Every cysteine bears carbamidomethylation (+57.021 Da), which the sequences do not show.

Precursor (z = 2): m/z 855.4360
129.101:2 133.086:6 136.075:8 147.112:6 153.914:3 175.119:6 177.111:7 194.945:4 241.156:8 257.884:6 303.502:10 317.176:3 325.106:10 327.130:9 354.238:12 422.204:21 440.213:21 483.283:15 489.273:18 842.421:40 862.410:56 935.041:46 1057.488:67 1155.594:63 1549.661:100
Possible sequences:
#1 [Formyl]-LVLEVAQHMGDNTVR (35%)
#2 another sequence or form (65%)
Observed mass: 1708.857 Da
Assignments: y_1 (175.119), y_4 (489.273), y_9 (1057.488), b_2 (241.156), b_3 (354.238), b_4 (483.283)

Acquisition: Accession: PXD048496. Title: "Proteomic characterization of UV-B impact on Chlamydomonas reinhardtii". Species sampled: Chlamydomonas reinhardtii. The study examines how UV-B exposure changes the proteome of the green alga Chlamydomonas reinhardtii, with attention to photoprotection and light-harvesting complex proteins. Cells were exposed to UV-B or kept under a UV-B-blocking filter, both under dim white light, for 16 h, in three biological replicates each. Protease used: trypsin. Run on Q Exactive HF.